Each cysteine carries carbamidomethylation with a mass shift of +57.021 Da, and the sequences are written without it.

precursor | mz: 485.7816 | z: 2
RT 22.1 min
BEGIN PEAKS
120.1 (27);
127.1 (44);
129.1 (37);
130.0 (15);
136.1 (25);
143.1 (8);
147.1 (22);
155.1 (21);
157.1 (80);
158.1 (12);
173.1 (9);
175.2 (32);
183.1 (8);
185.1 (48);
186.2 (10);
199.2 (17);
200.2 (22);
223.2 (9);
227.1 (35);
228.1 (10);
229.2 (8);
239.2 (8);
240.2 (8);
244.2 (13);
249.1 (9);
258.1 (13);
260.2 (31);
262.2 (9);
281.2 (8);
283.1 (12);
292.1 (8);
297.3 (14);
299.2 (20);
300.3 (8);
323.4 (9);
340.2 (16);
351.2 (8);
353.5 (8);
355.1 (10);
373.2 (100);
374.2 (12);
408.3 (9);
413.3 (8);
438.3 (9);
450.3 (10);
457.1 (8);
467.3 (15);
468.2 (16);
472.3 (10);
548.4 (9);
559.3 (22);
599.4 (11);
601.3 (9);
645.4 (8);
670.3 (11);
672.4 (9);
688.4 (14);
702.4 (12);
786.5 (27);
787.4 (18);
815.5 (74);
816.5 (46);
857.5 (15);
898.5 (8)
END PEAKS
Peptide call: LANISVPEK
Match confidence: confident, 99%
Modified residues: none
Molecular formula: C43H75N11O14
Calculated mass: 969.5495 Da
Precursor error: -0.9 ppm
Matched intensity: 37%
Bonds covered: 7 of 8
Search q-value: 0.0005
Source protein: NADH-quinone oxidoreductase subunit C/D (nuoC, P57254)
Position in protein: 294-302
Residues whose order the peaks leave open: P7-E8
Fragment matches:
147.1	y1
373.2	y3
472.3	y4
559.3	y5
672.4	y6
786.5	y7
857.5	y8
185.1	b2
299.2	b3
129.1	y1-H2O
258.1	y2-H2O
281.2	b3-H2O
157.1	a2
374.2	y3 iso1
787.4	y7 iso1

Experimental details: Material from Buchnera aphidicola str. APS (Acyrthosiphon pisum) was analysed. Buchnera cells isolated from pea aphids, lysed (lysozyme, EDTA, Triton, DNase), pH 10, 5000g spins, 30,000g pellet in TET buffer; SDS-PAGE bands excised; C18 nanoLC-MS/MS on Orbitrap Fusion, HCD; SEQUEST/Proteome Discoverer. The sample was digested using trypsin. Instrument = Orbitrap Fusion. Fragment masses are of low resolution, good to about 0.5 m/z.